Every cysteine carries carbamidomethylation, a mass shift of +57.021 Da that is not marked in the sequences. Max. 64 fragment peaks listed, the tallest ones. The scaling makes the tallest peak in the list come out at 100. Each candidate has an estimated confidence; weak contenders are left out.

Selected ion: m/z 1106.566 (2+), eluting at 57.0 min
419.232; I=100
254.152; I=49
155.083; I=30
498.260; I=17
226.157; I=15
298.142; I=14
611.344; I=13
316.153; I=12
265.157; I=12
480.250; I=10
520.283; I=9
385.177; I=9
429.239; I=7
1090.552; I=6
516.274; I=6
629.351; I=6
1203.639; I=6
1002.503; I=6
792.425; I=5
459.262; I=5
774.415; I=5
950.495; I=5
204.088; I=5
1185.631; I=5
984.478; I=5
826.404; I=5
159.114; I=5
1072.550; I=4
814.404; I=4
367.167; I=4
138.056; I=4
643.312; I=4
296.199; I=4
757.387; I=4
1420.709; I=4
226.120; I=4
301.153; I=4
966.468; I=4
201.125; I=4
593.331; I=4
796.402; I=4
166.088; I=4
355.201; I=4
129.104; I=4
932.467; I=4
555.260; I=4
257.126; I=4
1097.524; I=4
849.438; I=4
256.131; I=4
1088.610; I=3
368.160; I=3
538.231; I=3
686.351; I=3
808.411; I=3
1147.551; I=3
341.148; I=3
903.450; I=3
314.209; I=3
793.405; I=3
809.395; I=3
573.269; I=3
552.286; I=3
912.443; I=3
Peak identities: 166.088 = y1 +F | 265.157 = y2 +V | 419.232 = y4 +PG | 520.283 = y5 +T | 1420.709 = y14 | 316.153 = b3 +DSI | 429.239 = b4 +L | 516.274 = b5 +S | 629.351 = b6 +L | 792.425 = b7 +Y | 849.438 = b8 +G | 950.495 = b9 +T | 298.142 = b3-H2O | 498.260 = b5-H2O | 611.344 = b6-H2O | 774.415 = b7-H2O | 932.467 = b9-H2O | 1090.552 = b11-H2O | 1203.639 = b12-H2O | 155.083 = internal PG | 201.125 = internal SI | 254.152 = internal PGV | 256.131 = internal TPG | 257.126 = internal QQ | 296.199 = internal SIL-H2O | 314.209 = internal SIL | 355.201 = internal TPGV
What it could be:
1. DSILSLYGTGTIQQQSTPGVF (0.99)
PTMs: none; Theoretical neutral mass: 2211.1059 Da; Bonds covered: 11 of 20; Protein match: Stromal membrane-associated protein 1 (SMAP1, Q8IYB5); Location: 303-323; Taxon: Homo sapiens; Neutral mass: 2211.117 Da

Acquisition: Taxonomy: Homo sapiens. Fragmentation technique: HCD.